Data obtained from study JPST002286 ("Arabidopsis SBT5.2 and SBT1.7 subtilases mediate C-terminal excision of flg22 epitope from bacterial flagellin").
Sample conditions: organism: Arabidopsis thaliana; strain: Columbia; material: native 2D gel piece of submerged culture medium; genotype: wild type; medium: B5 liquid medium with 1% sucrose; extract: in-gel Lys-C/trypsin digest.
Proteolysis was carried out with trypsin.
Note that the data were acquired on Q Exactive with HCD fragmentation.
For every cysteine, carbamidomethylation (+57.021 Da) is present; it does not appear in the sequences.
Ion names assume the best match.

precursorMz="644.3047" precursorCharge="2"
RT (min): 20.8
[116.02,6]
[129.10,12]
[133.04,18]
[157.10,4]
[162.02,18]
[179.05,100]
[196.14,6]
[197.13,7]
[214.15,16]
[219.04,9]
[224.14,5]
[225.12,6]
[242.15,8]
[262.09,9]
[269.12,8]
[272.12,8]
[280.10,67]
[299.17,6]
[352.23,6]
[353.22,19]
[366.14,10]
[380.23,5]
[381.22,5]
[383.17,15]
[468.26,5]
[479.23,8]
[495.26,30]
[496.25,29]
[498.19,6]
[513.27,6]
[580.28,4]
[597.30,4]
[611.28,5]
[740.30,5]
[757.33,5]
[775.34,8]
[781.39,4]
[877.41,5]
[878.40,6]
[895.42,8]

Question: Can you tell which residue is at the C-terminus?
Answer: C, that is, cysteine.

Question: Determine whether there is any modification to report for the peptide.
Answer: Modifications to report: none.

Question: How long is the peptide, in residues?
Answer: 12 residues long.

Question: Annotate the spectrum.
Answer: internal-GV-CO (129.10), C(cam) immonium (133.04), internal-GV (157.10), y1 (179.05), a2 (214.15), b2-H2O (224.14), b2-NH3 (225.12), b2 (242.15), y2-H2O (262.09), internal-PGN (269.12), internal-GVD (272.12), y2 (280.10), b3 (299.17), b4-H2O (380.23), b4-NH3 (381.22), internal-PGNN (383.17), b5-H2O (495.26), internal-PGNNL (496.25), b5 (513.27), internal-PGNNLT (597.30), y7-H2O (757.33), y7 (775.34), b8 (781.39), b9-H2O (877.41), b9-NH3 (878.40), b9 (895.42)

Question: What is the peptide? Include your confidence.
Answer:
* QLGVDPGNNLTC, very strong, 99%

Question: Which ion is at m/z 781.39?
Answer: The peak at m/z 781.39 is assigned to b8, which represents the first 8 residues (QLGVDPGN), charge 1+.

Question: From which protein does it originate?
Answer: Endochitinase EP3 (EP3, Q9M2U5, Arabidopsis thaliana), residues 262 to 273; it is shared, with other genes numbering 1.

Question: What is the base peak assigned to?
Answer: Identity of m/z 179.05: y1 - the last residue (C), charge 1+.